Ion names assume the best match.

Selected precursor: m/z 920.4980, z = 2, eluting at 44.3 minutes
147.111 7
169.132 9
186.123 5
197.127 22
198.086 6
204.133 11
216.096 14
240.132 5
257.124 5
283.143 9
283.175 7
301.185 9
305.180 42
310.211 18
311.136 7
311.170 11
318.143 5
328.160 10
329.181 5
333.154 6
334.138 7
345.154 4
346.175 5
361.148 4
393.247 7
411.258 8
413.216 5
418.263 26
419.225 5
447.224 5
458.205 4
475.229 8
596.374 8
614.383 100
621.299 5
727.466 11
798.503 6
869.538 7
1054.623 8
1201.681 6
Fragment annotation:
147.11 y1 +K
204.13 y2 +G
305.18 y3 +T
418.26 y4 +I
614.38 y6 +PV
727.47 y7 +I
798.50 y8 +A
869.54 y9 +A
1054.62 y11 +GQ
1201.68 y12 +F
216.10 b3 +AGS
329.18 b4 +L
186.12 y2-H2O
596.37 y6-H2O
198.09 b3-H2O
311.17 b4-H2O
621.30 b6-H2O
301.19 a4
169.13 internal PV-CO
197.13 internal PV
257.12 internal GQA
283.14 internal YF-CO
310.21 internal IPV
311.14 internal YF
328.16 internal GQAA
333.15 internal FGQ
411.26 internal PVIT
458.21 internal YFF
Putative peptide: AGSLYFFGQAAIPVITGK (99%)
Modified residues: none | Calculated monoisotopic mass: 1838.9931 Da | Error: -6.3 ppm | Explained intensity: 85% | Bond coverage: 12 of 17 | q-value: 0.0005 | Source protein: Uncharacterized protein (Fjoh_3442, A5FEB7) | Species: Flavobacterium johnsoniae | Observed mass: 1838.981 Da | Order taken from the database: A1-S3, Y5-F6, G8-Q9, P13-V14

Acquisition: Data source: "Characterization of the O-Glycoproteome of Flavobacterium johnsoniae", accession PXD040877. Sample organism: Flavobacterium johnsoniae UW101. Recorded for this sample: strain: UW101; material: soluble fraction; extract: SDS-PAGE gel bands, trypsin digest. Digested with trypsin. The experiment used Orbitrap Fusion Lumos as its mass spectrometer.